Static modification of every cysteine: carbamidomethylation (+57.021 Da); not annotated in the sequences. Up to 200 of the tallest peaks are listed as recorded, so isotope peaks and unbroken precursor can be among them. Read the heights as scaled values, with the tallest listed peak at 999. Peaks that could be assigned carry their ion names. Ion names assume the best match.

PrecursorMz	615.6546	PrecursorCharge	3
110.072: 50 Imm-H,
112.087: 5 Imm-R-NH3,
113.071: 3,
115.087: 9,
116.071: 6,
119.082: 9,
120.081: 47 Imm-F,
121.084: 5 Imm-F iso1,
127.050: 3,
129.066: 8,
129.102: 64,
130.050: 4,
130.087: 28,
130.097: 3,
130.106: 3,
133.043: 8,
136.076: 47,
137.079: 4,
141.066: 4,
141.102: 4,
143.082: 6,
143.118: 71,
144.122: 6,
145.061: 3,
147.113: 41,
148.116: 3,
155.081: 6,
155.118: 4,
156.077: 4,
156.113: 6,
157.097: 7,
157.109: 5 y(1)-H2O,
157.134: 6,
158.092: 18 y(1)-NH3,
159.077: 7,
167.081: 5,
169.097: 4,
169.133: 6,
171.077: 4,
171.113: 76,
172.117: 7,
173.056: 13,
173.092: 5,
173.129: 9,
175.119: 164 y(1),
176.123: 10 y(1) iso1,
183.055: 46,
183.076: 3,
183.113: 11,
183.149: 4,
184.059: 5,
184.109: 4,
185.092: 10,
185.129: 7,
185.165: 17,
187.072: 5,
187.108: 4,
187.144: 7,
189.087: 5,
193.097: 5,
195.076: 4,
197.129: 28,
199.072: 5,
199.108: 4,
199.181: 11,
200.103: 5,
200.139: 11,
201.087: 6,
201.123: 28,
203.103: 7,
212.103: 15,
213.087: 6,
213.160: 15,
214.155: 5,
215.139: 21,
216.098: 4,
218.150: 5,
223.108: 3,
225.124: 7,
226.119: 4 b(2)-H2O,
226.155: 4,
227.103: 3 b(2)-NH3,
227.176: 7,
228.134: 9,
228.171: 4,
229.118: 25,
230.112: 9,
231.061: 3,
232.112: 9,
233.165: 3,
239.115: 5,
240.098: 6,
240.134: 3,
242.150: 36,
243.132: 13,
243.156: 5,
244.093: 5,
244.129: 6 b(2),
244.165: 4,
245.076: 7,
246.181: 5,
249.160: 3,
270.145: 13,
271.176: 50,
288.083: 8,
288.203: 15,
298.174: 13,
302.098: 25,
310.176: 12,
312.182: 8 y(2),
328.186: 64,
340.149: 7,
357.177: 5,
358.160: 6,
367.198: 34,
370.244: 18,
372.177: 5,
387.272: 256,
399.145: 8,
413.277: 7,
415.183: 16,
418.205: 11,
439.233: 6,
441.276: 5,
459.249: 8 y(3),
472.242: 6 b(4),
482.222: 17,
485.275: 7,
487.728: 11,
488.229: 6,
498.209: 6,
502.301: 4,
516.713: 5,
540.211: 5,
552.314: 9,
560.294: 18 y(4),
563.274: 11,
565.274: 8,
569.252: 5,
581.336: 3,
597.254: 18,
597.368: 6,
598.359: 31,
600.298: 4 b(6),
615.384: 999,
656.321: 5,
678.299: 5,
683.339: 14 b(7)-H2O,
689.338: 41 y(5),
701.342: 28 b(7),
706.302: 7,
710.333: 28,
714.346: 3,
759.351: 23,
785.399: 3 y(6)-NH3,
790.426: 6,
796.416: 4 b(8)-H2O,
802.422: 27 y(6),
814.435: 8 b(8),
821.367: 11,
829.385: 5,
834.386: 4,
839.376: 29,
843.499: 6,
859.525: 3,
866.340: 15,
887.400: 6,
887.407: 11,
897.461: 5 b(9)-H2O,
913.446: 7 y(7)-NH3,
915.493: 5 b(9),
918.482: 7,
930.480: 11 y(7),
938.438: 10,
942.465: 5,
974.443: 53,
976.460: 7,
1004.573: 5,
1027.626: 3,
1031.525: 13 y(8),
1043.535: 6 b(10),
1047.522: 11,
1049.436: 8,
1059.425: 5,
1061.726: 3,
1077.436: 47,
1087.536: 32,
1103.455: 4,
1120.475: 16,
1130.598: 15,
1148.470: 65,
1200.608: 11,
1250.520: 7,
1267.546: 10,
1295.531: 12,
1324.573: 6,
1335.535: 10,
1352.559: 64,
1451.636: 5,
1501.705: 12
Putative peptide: KDLDAGTLTQIETFHR
Confidence: 99%
Modified residues: none; Theoretical neutral mass: 1843.9428 Da; Error: -0.5 ppm; Order not fixed by the main ion series: K1-D2, L3-D4, A5-G6

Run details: The study covers Spodoptera frugiperda and Trichoplusia ni. Recorded for this sample: strain: Sf21; material: cells; extract: tryptic peptides, high pH reversed-phase prefractionated; method: MaxQuant Andromeda peak list, HCD FTMS. The peptides come from proteins digested with trypsin. Note that fragments of known charge are reported as if singly charged.